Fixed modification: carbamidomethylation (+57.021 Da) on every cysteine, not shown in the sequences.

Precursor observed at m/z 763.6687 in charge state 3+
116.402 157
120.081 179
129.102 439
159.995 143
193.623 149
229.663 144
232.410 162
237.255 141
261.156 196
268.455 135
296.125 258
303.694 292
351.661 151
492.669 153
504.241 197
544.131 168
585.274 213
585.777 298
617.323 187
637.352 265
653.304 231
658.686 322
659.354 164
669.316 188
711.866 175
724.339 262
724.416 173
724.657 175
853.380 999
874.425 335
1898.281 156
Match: unidentified

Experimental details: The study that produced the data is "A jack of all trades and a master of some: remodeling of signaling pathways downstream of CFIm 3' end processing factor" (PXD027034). Taxonomy: Homo sapiens. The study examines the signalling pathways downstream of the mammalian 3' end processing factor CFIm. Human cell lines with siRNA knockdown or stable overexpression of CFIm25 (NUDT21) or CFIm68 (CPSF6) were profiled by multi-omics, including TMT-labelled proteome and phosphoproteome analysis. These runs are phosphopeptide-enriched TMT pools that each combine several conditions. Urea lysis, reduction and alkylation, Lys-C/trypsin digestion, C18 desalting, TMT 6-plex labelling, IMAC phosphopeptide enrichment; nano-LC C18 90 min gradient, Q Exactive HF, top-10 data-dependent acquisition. Recorded for this sample: material: cultured cells (cell line). Acquired on Q Exactive HF.